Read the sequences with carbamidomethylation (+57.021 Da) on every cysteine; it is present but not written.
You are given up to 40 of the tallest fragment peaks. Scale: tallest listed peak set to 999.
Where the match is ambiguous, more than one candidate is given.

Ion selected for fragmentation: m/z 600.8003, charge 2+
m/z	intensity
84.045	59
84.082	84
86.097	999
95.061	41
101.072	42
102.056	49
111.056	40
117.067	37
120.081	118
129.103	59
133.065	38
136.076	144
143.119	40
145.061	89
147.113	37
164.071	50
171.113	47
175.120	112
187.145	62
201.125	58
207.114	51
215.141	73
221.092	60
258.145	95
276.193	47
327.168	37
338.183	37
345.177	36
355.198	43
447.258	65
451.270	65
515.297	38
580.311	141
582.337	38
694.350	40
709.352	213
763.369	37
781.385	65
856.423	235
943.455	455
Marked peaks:
175.120	y1 +R
338.183	y2 +Y
451.270	y3 +L
580.311	y4 +E
709.352	y5 +E
856.423	y6 +F
943.455	y7 +S
145.061	b2 +SG
258.145	b3 +L
345.177	b4 +S
327.168	b4-18
117.067	a2
143.119	int. GL-28
171.113	int. GL
201.125	int. LS
84.045	immonium E-18
86.097	immonium L/I
102.056	immonium E
120.081	immonium F
136.076	immonium Y
Peptide: SGLSFEELYR
Estimated confidence: 0.99
Modified residues: none
Formula: C54H81N13O18
Calculated mass: 1199.5823 Da
Bonds covered: 8 of 9
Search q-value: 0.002
Order taken from the database: S1-G2

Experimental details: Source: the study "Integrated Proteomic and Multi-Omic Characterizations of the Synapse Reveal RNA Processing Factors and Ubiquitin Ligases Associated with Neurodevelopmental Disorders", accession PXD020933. Species in the dataset: Homo sapiens and Mus musculus. Experimental condition: material: cortex; genotype: wild type; treatment: immunoprecipitation with anti-CUL3; time: adult; extract: immunoprecipitate. Cleaved with trypsin. How were the spectra acquired? On Q Exactive, using HCD.